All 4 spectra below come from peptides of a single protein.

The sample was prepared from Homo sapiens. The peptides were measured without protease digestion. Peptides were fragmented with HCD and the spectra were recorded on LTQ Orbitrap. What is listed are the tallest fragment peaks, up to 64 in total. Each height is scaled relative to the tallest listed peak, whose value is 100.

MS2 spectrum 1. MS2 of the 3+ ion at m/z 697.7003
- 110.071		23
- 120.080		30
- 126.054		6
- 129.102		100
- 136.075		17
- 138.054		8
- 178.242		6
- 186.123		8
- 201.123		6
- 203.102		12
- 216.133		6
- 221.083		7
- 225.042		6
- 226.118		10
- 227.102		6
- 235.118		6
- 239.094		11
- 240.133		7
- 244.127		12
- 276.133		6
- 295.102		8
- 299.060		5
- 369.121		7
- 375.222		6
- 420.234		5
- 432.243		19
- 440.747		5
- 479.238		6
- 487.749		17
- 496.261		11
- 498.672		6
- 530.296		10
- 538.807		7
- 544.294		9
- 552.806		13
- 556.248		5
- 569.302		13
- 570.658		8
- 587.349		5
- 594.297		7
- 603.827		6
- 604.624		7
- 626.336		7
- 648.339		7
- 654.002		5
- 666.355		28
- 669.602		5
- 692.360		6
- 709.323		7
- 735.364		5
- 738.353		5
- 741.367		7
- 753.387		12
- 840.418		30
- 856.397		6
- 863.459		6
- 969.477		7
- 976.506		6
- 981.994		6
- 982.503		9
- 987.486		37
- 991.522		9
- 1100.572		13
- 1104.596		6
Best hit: KDKSKEFQLFSSPHGKDL
Posterior probability: 99%
Identified fragments:
110.071	imm. H
120.080	imm. F
186.123	int. GK
216.133	a2
226.118	b2-H2O
227.102	b2-NH3
235.118	int. PH
244.127	b2
276.133	int. FQ
375.222	y3
420.234	int. PHGK
432.243	y4
487.749	b8-NH3(2+)
496.261	b8(2+)
544.294	b9-NH3(2+)
552.806	b9(2+)
569.302	y5
587.349	b5
626.336	b10(2+)
648.339	y6-H2O
666.355	y6
753.387	y7
840.418	y8
863.459	b7
969.477	y9-H2O
981.994	y17(2+)
982.503	y17(2+) 13C
987.486	y9
991.522	b8
1100.572	y10
1104.596	b9

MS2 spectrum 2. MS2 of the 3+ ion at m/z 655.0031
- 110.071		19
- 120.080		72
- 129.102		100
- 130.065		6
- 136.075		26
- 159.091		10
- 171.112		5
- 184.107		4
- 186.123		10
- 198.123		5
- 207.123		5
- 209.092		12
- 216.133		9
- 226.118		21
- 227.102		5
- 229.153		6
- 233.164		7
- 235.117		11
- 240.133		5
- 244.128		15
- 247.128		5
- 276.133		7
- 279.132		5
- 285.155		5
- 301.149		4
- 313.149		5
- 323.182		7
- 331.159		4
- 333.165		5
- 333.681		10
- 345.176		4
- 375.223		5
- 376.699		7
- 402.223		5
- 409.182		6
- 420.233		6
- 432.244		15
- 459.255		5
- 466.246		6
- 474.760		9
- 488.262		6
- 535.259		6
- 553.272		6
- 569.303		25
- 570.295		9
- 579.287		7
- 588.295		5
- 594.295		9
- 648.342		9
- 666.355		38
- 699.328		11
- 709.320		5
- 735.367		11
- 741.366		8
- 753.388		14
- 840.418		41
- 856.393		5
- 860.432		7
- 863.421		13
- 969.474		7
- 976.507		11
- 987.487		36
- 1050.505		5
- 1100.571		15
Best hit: DKSKEFQLFSSPHGKDL
Posterior probability: 99%
Identified fragments:
110.071	imm. H
120.080	imm. F
186.123	int. GK
207.123	int. PH-CO
216.133	a2
226.118	b2-H2O
227.102	b2-NH3
235.117	int. PH
244.128	b2
247.128	y2
276.133	int. FQ
285.155	y5(2+)
301.149	int. GKD
313.149	b3-H2O
323.182	int. HGK
331.159	b3
333.681	y6(2+)
345.176	int. SKE
375.223	y3
409.182	int. SSPH
420.233	int. PHGK
432.244	y4
459.255	b4
535.259	int. PHGKD
569.303	y5
588.295	b5
648.342	y6-H2O
666.355	y6
735.367	b6
753.388	y7
840.418	y8
860.432	y15(2+)
863.421	b7
969.474	y9-H2O
976.507	b8
987.487	y9
1100.571	y10

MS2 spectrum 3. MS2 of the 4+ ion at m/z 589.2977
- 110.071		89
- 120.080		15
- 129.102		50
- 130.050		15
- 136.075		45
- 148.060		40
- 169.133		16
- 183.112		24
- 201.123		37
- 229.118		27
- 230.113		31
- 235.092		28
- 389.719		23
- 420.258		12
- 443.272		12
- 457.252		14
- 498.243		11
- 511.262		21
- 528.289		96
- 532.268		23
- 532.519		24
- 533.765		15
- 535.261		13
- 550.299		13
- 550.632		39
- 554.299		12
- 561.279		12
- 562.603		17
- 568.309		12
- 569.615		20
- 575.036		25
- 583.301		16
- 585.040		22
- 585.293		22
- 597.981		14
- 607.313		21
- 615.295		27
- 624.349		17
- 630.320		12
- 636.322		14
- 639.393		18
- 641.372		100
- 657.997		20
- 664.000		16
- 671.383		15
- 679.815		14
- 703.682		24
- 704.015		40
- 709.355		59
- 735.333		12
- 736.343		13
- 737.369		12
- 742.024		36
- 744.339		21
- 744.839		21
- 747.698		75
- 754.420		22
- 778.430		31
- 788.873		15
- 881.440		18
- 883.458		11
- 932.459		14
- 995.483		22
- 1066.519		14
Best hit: LDGTRKPVEEYANCHLARAPN
Posterior probability: 99%
Identified fragments:
110.071	imm. H
136.075	imm. Y
201.123	a2
229.118	b2
230.113	y2
389.719	y7(2+)
443.272	int. GTRK
457.252	y4
498.243	y9(2+)
511.262	y5-NH3
528.289	y5
532.268	y19(4+)
532.519	y19(4+) 13C
533.765	y10(2+)
585.040	parent-NH3(4+)
585.293	parent-NH3(4+) 13C
615.295	y11(2+)
624.349	y6-NH3
636.322	b11-NH3(2+)
641.372	y6
671.383	b6
679.815	y12(2+)
709.355	y19(3+)
735.333	y13-H2O(2+)
737.369	b13(2+)
744.339	y13(2+)
744.839	y13(2+) 13C
747.698	y20(3+)
778.430	y7
788.873	b14(2+)
881.440	y8
995.483	y9
1066.519	y10

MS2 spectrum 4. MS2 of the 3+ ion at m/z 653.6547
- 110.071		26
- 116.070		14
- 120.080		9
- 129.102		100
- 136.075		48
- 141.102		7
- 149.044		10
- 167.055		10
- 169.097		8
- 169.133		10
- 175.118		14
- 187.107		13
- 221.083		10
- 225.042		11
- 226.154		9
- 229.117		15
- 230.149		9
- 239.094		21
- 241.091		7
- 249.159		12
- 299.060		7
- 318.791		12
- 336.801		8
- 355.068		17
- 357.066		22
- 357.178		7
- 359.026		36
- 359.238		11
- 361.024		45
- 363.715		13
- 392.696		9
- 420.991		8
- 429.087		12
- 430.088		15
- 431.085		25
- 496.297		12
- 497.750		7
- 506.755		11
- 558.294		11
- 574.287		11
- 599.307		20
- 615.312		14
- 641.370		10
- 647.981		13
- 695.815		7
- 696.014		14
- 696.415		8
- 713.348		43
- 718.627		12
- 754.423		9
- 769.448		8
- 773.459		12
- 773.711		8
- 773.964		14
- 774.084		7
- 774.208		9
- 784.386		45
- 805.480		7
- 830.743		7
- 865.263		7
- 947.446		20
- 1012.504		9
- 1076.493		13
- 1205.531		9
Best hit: DGTRKPVEEYANCHLAR
Posterior probability: 99%
Identified fragments:
110.071	imm. H
136.075	imm. Y
175.118	y1
357.178	y6(2+)
359.238	y3
392.696	y7(2+)
496.297	y4
497.750	b9-H2O(2+)
506.755	b9(2+)
558.294	b5
599.307	y5
615.312	y16(3+)
647.981	parent-NH3(3+)
713.348	y6
754.423	b7
784.386	y7
947.446	y8
1012.504	b9
1076.493	y9
1205.531	y10

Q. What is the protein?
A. Serotransferrin (TF, P02787).

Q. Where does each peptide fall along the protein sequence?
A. KDKSKEFQLFSSPHGKDL (295-312), DKSKEFQLFSSPHGKDL (296-312), LDGTRKPVEEYANCHLARAPN (583-603), DGTRKPVEEYANCHLAR (584-600).

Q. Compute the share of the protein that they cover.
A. Sequence coverage: 39/698 residues, 6%.